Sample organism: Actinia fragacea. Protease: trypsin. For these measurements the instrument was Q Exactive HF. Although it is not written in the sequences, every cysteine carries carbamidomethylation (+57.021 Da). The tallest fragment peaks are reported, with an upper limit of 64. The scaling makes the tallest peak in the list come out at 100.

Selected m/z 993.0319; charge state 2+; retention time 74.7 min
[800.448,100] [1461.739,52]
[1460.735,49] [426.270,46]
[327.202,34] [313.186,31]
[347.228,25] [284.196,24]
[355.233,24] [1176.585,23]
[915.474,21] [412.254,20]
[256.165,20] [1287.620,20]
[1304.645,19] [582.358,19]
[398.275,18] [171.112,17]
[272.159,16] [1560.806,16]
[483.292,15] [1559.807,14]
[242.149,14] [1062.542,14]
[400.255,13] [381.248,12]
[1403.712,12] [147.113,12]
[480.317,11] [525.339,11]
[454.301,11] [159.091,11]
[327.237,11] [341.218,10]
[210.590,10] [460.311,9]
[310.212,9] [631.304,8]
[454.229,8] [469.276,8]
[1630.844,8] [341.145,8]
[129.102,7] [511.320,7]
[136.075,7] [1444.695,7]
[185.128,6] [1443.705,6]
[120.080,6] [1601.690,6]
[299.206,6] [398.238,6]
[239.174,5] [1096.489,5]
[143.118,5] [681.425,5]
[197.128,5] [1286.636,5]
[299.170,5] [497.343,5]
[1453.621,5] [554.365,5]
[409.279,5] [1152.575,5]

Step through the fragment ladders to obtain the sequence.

The 2+ precursor ion, m/z 993.0319, has neutral mass 1984.049 Da.

y series, C-terminal end first, starting from the mass of water plus a proton (19.018):
y1 147.113: +128.095 = K
y3 347.228: +200.115 = a gap that may be L/I + S, or T + V (this step gives no order)
y4 460.311: +113.083 = L/I
y 800.448: +340.137 = residues left unassigned
y 915.474: +115.026 = D
y 1062.542: +147.068 = F
y 1176.585: +114.043 = N
y 1304.645: +128.060 = Q
y 1403.712: +99.067 = V
y 1460.735: +57.023 = G
y 1559.807: +99.072 = V
y 1630.844: +71.037 = A
Remainder from the last y ion to MH+: 354.21 = residues left unassigned

b ions read from the N-terminal end; the starting point is a proton (1.007):
b2 171.112: +170.105 = a gap that may be A + V, or G + L/I (this step gives no order)
b3 284.196: +113.084 = L/I
b4 355.233: +71.037 = A
b5 426.270: +71.037 = A
b6 525.339: +99.069 = V
b7 582.358: +57.019 = G
b8 681.425: +99.067 = V

These singly charged ions give only part of the sequence: <170.105>LAAVGVQNFD<340.137>L<200.115>K. Any L could be I.

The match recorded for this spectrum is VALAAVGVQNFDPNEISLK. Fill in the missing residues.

Gap 170.105 -> VA (170.106)
Gap 340.137 -> PNE (340.138)
Gap 200.115 -> SL (200.116)
Calculated mass 1984.063 Da; observed 1984.049 Da.

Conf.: 90%
Explained peaks: 800.448 y7 | 1461.739 y13 isotope | 1460.735 y13 | 426.270 b5 | 327.202 internal-ALAA | 347.228 y3 | 284.196 b3 | 355.233 b4 | 1176.585 y10 | 915.474 y8 | 256.165 internal-ALA | 1287.620 y11-NH3 | 1304.645 y11 | 582.358 b7 | 398.275 a5 | 171.112 b2 | 1560.806 y14 isotope | 1559.807 y14 | 242.149 internal-AAV | 1062.542 y9 | 1403.712 y12 | 147.113 y1 | 525.339 b6 | 327.237 a4 | 460.311 y4 | 454.229 internal-PNEI | 1630.844 y15 | 341.145 internal-PNE | 129.102 y1-H2O | 185.128 internal-AL | 1443.705 y13-NH3 | 120.080 F immonium | 143.118 a2 | 681.425 b8 | 1286.636 y11-H2O | 299.170 internal-AAVG | 497.343 a6 | 554.365 a7